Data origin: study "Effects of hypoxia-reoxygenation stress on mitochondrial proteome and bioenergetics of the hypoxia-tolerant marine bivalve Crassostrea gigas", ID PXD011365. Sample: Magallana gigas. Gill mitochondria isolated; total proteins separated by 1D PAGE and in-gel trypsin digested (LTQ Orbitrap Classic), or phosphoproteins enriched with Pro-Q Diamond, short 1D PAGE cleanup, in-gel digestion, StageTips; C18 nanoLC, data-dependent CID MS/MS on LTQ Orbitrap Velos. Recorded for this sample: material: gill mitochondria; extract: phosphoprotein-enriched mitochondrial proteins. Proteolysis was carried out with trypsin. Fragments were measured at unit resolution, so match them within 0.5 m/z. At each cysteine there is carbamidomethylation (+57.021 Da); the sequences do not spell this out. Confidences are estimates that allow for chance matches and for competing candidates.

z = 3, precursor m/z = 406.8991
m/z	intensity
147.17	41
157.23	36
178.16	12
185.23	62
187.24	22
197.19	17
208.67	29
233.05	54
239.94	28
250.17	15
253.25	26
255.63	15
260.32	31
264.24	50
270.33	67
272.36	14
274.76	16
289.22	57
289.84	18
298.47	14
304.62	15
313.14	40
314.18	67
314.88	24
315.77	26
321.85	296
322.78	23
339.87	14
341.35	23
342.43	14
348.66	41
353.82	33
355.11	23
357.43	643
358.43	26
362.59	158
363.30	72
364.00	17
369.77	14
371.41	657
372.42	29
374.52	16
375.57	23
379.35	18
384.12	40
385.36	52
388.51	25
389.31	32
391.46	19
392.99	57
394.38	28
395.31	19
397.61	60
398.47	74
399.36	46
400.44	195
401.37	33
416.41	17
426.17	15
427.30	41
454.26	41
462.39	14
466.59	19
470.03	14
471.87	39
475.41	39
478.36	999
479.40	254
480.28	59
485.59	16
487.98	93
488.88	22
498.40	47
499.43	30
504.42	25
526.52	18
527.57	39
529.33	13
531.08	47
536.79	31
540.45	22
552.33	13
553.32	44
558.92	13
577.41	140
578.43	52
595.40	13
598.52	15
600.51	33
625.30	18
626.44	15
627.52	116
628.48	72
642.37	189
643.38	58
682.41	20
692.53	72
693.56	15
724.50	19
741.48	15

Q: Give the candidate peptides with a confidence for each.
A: LREQDVAFLK
Confidence: 0.99
Close rivals: none

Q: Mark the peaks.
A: y1 147.17, y2 260.32, y4 478.36, y5 577.41, y5(2+) 289.22, y6 692.53, y9(2+) 553.32, b2 270.33, b5 642.37, b5(2+) 321.85, b6(2+) 371.41, y3-H2O 389.31, b2-NH3 253.25, y4 M+1 479.40, y5 M+1 578.43, b5 M+1 643.38, y6 M+1 693.56

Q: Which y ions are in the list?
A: y1, y2, y4, y5, y6 and y9.